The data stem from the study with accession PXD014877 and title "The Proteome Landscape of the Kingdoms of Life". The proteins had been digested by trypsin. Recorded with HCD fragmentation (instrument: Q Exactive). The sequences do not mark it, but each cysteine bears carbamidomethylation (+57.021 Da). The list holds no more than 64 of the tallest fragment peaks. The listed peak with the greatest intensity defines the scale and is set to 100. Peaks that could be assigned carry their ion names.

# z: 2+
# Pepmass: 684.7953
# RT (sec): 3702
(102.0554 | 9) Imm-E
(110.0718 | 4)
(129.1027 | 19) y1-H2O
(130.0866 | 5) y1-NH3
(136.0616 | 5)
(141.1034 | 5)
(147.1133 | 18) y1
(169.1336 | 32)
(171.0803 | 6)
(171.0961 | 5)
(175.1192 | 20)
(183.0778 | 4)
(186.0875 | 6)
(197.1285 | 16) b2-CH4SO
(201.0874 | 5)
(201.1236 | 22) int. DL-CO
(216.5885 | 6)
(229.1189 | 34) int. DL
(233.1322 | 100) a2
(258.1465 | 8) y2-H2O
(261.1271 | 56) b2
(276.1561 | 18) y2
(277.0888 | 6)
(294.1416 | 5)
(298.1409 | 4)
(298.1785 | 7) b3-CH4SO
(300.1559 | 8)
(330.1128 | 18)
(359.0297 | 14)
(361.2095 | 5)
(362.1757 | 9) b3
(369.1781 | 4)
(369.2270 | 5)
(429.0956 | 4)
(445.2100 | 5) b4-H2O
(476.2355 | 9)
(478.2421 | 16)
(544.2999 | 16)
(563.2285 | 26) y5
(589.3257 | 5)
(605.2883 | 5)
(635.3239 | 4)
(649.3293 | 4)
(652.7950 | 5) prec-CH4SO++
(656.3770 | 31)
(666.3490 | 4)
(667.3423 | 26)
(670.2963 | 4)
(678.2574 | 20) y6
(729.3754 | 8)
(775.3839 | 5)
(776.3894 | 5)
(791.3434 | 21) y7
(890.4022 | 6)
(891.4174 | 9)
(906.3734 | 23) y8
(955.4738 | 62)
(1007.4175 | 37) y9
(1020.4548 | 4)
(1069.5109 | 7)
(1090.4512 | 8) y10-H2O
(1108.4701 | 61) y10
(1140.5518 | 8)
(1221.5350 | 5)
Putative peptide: M(ox)LTTDLDGDDEK (0.99)
Calculated monoisotopic mass: 1367.5762 Da
Precursor error: -0.1 ppm
Intensity explained: 56%
Taxon: Gallus gallus
Precursor neutral mass: 1367.576 Da
Cleavage: one end was not made by the enzyme
Order not shown by the fragments: M1-L2, G8-D10